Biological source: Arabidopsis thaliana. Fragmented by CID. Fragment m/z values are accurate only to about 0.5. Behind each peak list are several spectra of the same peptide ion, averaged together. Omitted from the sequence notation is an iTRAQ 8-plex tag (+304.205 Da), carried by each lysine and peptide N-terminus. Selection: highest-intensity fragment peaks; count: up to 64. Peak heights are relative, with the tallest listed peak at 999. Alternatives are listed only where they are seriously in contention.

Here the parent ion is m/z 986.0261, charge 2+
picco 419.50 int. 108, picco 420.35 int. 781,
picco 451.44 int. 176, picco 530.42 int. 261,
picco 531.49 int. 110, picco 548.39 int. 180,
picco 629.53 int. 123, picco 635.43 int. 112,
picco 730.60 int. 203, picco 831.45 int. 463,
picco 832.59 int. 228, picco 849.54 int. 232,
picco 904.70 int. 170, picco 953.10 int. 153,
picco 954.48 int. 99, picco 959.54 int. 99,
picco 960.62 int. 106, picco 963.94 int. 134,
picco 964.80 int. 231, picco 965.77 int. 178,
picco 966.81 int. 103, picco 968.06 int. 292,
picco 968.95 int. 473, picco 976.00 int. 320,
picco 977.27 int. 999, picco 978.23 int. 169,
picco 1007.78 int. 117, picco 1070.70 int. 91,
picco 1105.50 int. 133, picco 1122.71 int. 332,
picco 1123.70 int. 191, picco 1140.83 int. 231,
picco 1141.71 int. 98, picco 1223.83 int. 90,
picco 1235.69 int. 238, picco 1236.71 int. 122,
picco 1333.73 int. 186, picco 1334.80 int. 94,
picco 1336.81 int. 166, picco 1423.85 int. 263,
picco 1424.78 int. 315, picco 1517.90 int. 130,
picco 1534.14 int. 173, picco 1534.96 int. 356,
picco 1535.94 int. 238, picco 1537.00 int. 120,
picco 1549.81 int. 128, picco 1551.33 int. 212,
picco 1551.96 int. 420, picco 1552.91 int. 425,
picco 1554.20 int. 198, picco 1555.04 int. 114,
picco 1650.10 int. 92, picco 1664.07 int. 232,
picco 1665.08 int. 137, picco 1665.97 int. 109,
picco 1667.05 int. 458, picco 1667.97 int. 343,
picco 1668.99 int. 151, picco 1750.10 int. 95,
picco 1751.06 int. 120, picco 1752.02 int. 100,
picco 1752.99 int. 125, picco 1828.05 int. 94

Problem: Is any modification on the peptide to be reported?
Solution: The answer is no.

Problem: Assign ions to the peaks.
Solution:
- 977.27: precursor-H2O++
- 420.35: b1
- 831.45: y7
- 1552.91: y13 isotope
- 1551.96: y13
- 1122.71: y9
- 1424.78: b10-NH3
- 1423.85: y12
- 530.42: y4 or b2-H2O
- 1235.69: y10
- 849.54: b5
- 1140.83: b7
- 730.60: y6
- 548.39: b2
- 1336.81: y11
- 629.53: y5
- 1236.71: y10 isotope
- 635.43: b3
- 960.62: b6-NH3
- 959.54: b6-H2O
- 1141.71: b7 isotope
- 1223.83: b8-H2O

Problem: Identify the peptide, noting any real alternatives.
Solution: DQSTLQYTTVINQR
Reliability: confident, 99%
Lower-ranked matches: -

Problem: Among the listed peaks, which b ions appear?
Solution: b1, b2, b3, b5 and b7.